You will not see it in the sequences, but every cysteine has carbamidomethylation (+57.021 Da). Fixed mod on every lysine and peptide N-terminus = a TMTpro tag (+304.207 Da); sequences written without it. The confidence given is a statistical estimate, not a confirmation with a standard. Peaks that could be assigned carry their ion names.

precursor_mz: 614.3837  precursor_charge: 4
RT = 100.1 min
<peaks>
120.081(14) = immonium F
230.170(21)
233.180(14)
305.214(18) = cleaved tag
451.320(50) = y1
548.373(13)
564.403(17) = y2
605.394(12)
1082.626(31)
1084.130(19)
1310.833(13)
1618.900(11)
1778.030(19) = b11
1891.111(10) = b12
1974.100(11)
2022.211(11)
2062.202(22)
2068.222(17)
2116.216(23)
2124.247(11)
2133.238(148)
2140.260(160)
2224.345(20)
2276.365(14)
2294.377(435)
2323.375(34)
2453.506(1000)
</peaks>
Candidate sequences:
1) LKEFLALASSSLLK + a sodium ion in place of a proton (+21.982 Da) (site open): 40%

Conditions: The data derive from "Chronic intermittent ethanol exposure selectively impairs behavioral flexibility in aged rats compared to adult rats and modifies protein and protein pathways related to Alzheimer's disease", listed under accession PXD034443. Sample: Rattus norvegicus. Sample details: material: hippocampus; time: aged (70 weeks old at start); tmt mix: ethanol gavage and water gavage rats; fraction: 16. Digested with trypsin. What were the spectra measured on? Q Exactive HF.